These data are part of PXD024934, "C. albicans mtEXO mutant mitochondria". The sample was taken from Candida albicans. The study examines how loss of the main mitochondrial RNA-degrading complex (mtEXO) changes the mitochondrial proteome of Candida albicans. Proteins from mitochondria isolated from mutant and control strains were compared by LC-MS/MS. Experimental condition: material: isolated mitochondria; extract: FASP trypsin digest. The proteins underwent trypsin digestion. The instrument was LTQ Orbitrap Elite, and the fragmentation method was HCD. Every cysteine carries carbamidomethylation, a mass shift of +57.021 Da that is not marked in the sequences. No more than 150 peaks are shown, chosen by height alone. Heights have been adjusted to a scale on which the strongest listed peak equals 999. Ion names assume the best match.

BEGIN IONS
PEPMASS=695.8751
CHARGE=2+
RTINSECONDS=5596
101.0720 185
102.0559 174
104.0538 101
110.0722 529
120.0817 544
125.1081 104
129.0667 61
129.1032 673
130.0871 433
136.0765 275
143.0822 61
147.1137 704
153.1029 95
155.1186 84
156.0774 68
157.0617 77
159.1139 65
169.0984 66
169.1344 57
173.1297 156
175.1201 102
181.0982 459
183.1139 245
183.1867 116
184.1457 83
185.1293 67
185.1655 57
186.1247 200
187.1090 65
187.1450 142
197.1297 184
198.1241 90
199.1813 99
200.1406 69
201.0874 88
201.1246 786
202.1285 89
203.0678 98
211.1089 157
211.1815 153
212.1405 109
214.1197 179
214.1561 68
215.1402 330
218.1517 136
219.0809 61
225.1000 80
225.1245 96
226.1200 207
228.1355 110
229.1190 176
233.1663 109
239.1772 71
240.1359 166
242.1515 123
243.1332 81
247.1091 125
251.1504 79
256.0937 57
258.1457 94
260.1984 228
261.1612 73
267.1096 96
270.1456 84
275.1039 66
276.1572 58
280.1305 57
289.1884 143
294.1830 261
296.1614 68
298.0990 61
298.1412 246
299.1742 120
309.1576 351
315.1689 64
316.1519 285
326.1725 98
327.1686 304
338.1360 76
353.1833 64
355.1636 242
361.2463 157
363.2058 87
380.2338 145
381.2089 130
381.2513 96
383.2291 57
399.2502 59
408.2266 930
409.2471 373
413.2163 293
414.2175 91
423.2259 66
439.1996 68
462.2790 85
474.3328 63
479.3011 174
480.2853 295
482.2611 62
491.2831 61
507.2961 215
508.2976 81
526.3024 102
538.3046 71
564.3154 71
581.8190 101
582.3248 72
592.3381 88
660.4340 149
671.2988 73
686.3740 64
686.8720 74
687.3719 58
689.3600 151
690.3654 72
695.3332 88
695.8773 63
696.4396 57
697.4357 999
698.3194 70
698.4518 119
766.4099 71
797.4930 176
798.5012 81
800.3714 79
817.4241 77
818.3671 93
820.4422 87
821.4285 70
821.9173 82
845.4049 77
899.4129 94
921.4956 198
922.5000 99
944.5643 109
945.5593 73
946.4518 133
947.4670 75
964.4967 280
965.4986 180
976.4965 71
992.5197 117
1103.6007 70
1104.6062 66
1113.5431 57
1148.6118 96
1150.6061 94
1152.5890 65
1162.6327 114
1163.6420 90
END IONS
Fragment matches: [(102.06, "a1+"), (104.05, "imm M"), (110.07, "imm H"), (120.08, "imm F"), (129.10, "y1-H2O+"), (130.09, "y1-NH3+"), (147.11, "y1+"), (201.12, "a2+"), (202.13, "a2+ isotope"), (211.11, "b2-H2O+"), (229.12, "b2+"), (260.20, "y2+"), (298.14, "b3-H2O+"), (316.15, "b3+"), (361.25, "y3+"), (399.25, "y7++"), (474.33, "y4+"), (538.30, "y9++"), (581.82, "y10++"), (582.32, "y10++ isotope"), (660.43, "y6+"), (686.87, "precursor-H2O++"), (687.37, "precursor-H2O++ isotope"), (695.88, "precursor++"), (797.49, "y7+"), (798.50, "y7+ isotope"), (899.41, "b8-H2O+"), (944.56, "y8+"), (945.56, "y8+ isotope"), (1113.54, "b10-H2O+"), (1162.63, "y10+"), (1163.64, "y10+ isotope")]
First choice: EVSMFHSVITLK
Match probability: 0.99
PTMs: none
Formula: C63H103N15O18S
Calculated monoisotopic mass: 1389.7326 Da
Explained intensity: 30%
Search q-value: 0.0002
Source protein: Dolichyl-phosphate-mannose--protein mannosyltransferase 2 (PMT2, Q5ADM9)
Position in protein: 344-355
Species: Candida albicans
Measured neutral mass: 1389.736 Da